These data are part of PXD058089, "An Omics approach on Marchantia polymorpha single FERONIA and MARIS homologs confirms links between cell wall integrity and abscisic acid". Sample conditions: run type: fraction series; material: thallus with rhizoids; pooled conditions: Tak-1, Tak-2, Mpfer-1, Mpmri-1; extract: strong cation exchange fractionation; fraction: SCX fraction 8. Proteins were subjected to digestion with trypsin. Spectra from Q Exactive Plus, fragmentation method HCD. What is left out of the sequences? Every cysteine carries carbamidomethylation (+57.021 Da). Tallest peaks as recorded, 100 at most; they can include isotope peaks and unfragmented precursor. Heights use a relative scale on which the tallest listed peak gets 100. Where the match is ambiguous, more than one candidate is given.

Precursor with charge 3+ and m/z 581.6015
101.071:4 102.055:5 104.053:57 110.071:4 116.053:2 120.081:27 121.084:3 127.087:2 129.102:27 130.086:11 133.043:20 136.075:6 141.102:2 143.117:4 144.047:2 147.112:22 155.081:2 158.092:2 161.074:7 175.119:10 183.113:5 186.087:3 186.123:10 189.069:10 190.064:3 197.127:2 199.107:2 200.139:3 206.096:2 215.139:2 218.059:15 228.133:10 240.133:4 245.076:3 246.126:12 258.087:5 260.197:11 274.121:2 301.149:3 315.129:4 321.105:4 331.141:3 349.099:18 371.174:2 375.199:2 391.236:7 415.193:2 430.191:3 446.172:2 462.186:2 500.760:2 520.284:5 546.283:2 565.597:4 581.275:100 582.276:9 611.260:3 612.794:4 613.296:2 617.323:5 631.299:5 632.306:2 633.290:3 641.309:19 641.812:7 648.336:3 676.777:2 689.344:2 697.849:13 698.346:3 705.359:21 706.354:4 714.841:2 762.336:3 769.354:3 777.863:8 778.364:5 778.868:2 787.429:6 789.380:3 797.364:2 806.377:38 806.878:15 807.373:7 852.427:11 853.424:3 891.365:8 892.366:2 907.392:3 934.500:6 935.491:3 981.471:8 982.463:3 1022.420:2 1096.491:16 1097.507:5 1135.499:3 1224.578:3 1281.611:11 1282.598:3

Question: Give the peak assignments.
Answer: 101.07 (immonium Q), 102.06 (immonium E), 104.05 (immonium M), 120.08 (immonium F), 121.08 (immonium F M+1), 129.10 (y1-18), 130.09 (y1-17), 133.04 (immonium C(cam)), 147.11 (y1), 158.09 (int GQ-28), 161.07 (a2), 186.09 (int GQ), 186.12 (int GK), 189.07 (b2), 190.06 (int GC-28), 218.06 (int GC), 245.08 (int DE), 246.13 (int CI-28), 260.20 (y2), 274.12 (int CI), 301.15 (int GKD), 315.13 (int GQE), 321.11 (a3), 331.14 (int GCI), 349.10 (b3), 391.24 (y3), 430.19 (int GKDE), 446.17 (int GQEM), 462.19 (b4), 520.28 (y4), 612.79 (y10(2+)), 613.30 (y10(2+) M+1), 631.30 (y5-17), 632.31 (y5-17 M+1), 641.31 (y11(2+)), 641.81 (y11(2+) M+1), 648.34 (y5), 676.78 (b12(2+)), 689.34 (y12-17(2+)), 697.85 (y12(2+)), 698.35 (y12(2+) M+1), 705.36 (y6), 762.34 (b7), 769.35 (y13-17(2+)), 777.86 (y13(2+)), 778.36 (y13(2+) M+1), 778.87 (y13(2+) M+2), 797.36 (y14-18(2+)), 806.38 (y14(2+)), 806.88 (y14(2+) M+1), 807.37 (y14(2+) M+2), 852.43 (y7), 853.42 (y7 M+1), 891.37 (b8), 892.37 (b8 M+1), 981.47 (y8), 1096.49 (y9), 1224.58 (y10), 1281.61 (y11)

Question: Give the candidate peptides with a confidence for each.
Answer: MGCIGKDEFGQEMIK
Certainty: 99%

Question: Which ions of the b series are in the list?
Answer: b2, b3, b4, b7, b8 and b12.